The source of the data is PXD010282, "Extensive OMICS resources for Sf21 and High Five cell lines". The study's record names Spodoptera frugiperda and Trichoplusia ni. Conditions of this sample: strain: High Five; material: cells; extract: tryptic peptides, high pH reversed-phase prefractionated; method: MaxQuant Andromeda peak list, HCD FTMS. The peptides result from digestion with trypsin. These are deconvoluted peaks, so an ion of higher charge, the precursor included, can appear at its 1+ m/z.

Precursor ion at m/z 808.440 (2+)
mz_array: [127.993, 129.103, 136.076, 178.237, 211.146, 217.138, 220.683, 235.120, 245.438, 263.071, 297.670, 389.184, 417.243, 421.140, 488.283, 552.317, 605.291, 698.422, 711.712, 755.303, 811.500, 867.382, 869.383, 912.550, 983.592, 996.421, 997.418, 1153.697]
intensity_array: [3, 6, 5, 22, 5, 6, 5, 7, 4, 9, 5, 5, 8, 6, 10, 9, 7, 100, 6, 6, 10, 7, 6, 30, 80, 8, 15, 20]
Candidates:
- VTDM(ox)GIATIPLAGNVK | very likely, 90%
Modifications: oxidation on M4; Calculated mass: 1614.8651 Da; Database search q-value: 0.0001; Observed mass: 1614.865 Da; Order not shown by the fragments: V1-M4, G5-I6, P10-L11, G13-K16
Annotation: 129.103 is y(1)-H2O+, 211.146 is internal-IP, 263.071 is internal-DM(ox), 389.184 is internal-M(ox)GIA, 417.243 is y(4)+, 421.140 is internal-TDM(ox)G, 488.283 is y(5)+, 552.317 is internal-PLAGNV, 698.422 is y(7)+, 811.500 is y(8)+, 912.550 is y(9)+, 983.592 is y(10)+, 1153.697 is y(12)+